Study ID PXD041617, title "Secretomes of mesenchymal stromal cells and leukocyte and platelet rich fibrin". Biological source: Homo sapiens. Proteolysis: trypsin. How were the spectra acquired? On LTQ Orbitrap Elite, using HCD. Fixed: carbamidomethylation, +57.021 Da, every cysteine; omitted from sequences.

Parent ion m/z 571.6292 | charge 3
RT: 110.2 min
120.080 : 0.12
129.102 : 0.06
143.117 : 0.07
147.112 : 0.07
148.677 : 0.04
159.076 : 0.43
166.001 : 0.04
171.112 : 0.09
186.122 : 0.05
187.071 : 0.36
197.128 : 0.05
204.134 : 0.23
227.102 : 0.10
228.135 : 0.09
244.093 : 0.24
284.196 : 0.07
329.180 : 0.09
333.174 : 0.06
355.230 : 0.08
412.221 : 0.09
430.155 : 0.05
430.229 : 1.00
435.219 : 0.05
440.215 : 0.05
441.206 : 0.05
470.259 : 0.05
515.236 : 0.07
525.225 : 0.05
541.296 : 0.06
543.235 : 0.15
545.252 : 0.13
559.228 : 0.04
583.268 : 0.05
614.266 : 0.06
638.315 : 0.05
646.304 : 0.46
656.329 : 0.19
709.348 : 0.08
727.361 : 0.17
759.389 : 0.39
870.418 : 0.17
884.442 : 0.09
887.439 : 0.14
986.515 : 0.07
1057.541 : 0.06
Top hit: DAGEGLLAVQITDPEGK
Estimated probability: 99%
Not ruled out: n/a
PTMs: none
Monoisotopic mass: 1711.8628 Da
Precursor mass error: +1.7 ppm
Source protein: Filamin-A (FLNA, P21333)
Order not shown by the fragments: D1-A2, E4-G5
Ion assignments: [(129.102, "y1-H2O"), (143.117, "int(GL-CO)"), (147.112, "y1"), (159.076, "a2"), (171.112, "int(GL)"), (186.122, "y2-H2O"), (187.071, "b2"), (204.134, "y2"), (227.102, "int(PE)"), (228.135, "int(VQ)"), (244.093, "b3"), (284.196, "int(GLL)"), (333.174, "y3"), (355.230, "int(GLLA)"), (412.221, "y4-H2O"), (430.155, "b5"), (430.229, "y4"), (435.219, "y8-H2O(2+)"), (525.225, "b6-H2O"), (543.235, "b6"), (545.252, "y5"), (638.315, "b7-H2O"), (646.304, "y6"), (656.329, "b7"), (709.348, "b8-H2O"), (727.361, "b8"), (759.389, "y7"), (870.418, "y8-NH3"), (887.439, "y8"), (986.515, "y9"), (1057.541, "y10")]